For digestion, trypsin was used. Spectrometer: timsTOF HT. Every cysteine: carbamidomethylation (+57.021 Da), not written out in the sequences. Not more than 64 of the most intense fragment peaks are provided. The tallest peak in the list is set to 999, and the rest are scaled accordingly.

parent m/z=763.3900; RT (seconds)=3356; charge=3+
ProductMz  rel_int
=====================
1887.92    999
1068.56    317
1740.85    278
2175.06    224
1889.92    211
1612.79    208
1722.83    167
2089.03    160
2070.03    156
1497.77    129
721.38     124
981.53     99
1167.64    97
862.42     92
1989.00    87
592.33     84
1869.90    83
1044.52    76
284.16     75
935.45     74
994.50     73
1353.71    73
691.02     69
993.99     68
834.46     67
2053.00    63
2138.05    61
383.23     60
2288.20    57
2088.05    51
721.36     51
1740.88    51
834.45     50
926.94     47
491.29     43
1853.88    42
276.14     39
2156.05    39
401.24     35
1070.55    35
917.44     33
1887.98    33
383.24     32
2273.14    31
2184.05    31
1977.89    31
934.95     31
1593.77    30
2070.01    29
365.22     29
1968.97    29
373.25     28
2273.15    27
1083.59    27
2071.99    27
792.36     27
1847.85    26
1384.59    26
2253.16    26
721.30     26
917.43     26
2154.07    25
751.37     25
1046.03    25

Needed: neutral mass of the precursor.
Multiplying (m/z − 1.00728) by 3 gives a neutral mass of 2287.148 Da.

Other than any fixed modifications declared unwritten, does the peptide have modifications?
Modifications to report: none.

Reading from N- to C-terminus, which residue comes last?
K (lysine).

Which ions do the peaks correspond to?
276.14 [internal FQ]; 284.16 [b3-H2O]; 373.25 [a4]; 383.23 [b4-H2O]; 401.24 [b4]; 491.29 [y4]; 592.33 [y5]; 721.38 [y6]; 834.46 [y7]; 862.42 [y15-NH3 2+]; 917.44 [b9-H2O]; 935.45 [b9]; 981.53 [y8]; 993.99 [y17 2+]; 1044.52 [y18 2+]; 1068.56 [y9]; 1167.64 [y10]; 1353.71 [y11]; 1497.77 [y13]; 1612.79 [y14]; 1722.83 [y15-H2O]; 1740.85 [y15]; 1869.90 [y16-H2O]; 1887.92 [y16]; 1968.97 [y17-H2O]; 2070.03 [y18-H2O]; 2088.05 [y18]; 2175.06 [y19]

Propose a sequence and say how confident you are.
LSTVFQDGSWVSFLETSEKK (99%)